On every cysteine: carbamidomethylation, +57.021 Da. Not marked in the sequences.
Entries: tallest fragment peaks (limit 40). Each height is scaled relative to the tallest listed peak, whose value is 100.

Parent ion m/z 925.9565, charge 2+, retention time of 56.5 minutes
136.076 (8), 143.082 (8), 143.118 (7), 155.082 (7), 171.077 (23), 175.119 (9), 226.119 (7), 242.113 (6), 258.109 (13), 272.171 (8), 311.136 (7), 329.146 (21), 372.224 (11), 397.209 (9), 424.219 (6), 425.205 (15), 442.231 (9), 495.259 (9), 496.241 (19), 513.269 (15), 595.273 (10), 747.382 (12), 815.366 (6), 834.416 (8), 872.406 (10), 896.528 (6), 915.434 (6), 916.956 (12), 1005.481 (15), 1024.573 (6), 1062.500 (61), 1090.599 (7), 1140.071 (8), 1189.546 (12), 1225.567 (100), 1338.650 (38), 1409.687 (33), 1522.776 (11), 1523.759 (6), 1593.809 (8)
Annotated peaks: 136.08: immonium Y, 143.08: internal AA, 175.12: y1+, 258.11: b2+, 311.14: b3-H2O+, 329.15: b3+, 424.22: b4-H2O+, 425.21: b4-NH3+, 442.23: b4+, 495.26: b5-H2O+, 496.24: b5-NH3+, 513.27: b5+, 747.38: y7+, 834.42: y8+, 916.96: p-H2O++, 1005.48: y10+, 1062.50: y11+, 1225.57: y12+, 1338.65: y13+, 1409.69: y14+, 1522.78: y15+, 1593.81: y16+
What it could be:
- QEALAIYGGNSPAAMTTR, probability 99%
PTMs: none; Chemical formula: C78H127N23O27S; Calculated mass: 1849.8992 Da; Intensity explained: 74%; Protein: Amine oxidase [copper-containing] 3 (AOC3, Q16853); Precursor neutral mass: 1849.898 Da

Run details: Species sampled: Homo sapiens. Experimental condition: material: lung tissue; clinical group: adjacent non-malignant lung tissue; method: nanoLC-MS/MS, Q Exactive Plus, data-dependent, label-free. These are HCD spectra.